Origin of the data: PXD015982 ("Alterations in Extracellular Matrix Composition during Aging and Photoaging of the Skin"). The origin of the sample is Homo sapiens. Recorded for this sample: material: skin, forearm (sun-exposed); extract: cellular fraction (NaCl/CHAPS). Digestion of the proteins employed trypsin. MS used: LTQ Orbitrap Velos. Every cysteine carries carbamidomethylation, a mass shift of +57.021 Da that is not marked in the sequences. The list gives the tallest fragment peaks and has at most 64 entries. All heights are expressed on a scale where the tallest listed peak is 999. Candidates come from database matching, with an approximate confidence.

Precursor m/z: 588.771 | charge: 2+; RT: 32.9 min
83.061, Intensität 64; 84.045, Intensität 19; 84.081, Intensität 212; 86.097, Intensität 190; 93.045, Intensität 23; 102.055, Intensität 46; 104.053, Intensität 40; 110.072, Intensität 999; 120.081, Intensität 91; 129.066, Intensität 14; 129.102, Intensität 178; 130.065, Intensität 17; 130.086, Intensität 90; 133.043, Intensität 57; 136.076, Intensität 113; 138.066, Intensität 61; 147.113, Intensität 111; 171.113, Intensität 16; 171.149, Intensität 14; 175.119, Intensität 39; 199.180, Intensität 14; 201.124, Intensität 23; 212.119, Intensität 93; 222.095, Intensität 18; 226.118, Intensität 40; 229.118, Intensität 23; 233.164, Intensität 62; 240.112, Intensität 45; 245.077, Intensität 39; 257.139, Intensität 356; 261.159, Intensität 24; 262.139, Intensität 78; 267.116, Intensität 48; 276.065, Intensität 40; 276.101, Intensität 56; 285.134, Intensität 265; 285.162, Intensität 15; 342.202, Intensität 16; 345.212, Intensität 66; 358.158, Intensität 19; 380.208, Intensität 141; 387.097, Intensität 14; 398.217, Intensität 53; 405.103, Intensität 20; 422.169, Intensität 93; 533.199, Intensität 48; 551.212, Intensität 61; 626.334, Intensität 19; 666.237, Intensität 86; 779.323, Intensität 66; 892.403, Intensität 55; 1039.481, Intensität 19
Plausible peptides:
#1 HFILDECDK (0.99)
Formula: C51H77N13O17S
Share of listed intensity explained: 81%
Source protein: Spliceosome RNA helicase DDX39B (DDX39B, Q13838)
Location: 192-200
Species: Homo sapiens
Assigned peaks: 84.045 = imm E-H2O | 84.081 = imm K-NH3 | 86.097 = imm L/I | 102.055 = imm E | 110.072 = imm H | 120.081 = imm F | 129.102 = y1-H2O+ | 130.086 = y1-NH3+ | 133.043 = imm C(cam) | 147.113 = y1+ | 201.124 = internal LD-CO | 229.118 = internal LD | 233.164 = internal FI-CO | 245.077 = internal DE | 257.139 = a2+ | 261.159 = internal FI | 262.139 = y2+ | 276.065 = internal CD | 285.134 = b2+ | 342.202 = internal ILD | 358.158 = internal LDE | 380.208 = b3-H2O+ | 398.217 = b3+ | 422.169 = y3+ | 533.199 = y4-H2O+ | 551.212 = y4+ | 626.334 = b5+ | 666.237 = y5+ | 779.323 = y6+ | 892.403 = y7+ | 1039.481 = y8+